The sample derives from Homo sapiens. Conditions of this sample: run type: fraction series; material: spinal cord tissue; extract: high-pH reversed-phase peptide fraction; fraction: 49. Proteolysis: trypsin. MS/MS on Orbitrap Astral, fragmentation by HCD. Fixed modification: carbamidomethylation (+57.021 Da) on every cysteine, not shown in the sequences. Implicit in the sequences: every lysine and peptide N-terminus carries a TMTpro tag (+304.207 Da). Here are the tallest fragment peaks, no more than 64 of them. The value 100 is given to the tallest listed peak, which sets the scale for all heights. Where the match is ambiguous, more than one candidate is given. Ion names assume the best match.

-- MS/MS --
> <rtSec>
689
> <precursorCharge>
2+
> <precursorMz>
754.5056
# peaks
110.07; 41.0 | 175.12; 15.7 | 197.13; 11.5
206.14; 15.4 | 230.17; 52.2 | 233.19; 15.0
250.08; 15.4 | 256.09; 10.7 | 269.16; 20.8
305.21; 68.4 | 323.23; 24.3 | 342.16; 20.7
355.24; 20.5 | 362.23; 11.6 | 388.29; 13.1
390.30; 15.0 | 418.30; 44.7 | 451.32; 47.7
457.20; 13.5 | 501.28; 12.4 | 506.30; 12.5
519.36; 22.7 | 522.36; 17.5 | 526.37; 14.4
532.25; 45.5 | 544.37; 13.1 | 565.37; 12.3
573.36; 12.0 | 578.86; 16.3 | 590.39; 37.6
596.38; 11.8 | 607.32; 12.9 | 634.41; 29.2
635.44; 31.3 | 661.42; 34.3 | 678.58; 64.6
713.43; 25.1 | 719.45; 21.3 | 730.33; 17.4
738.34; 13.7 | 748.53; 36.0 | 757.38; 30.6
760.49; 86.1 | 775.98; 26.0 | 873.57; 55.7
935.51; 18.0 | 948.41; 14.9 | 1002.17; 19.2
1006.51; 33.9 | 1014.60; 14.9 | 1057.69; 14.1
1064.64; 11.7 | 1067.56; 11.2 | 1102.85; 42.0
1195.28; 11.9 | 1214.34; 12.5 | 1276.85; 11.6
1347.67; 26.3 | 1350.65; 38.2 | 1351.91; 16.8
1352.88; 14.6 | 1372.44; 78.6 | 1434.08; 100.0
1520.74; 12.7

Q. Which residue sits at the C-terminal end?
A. The residue is lysine (K).

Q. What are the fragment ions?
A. tag ion 305.21 | internal AAVL 355.24 | a1 390.30 | b1 418.30 | y1 451.32 | b2 519.36 | y2 522.36 | b3 590.39 | y3 635.44 | b4 661.42 | y4 748.53 | b5 760.49 | b6 873.57 | b8 1057.69

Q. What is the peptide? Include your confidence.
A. LTAAVLLAK
Estimated confidence: secure

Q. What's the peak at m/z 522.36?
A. The ion y2 gives the peak at m/z 522.36; it corresponds to the last 2 residues (AK), charge 1+.

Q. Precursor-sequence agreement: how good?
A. m/z calculated: 754.5070. Resulting error: -1.9 ppm.

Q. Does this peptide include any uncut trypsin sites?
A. It has none.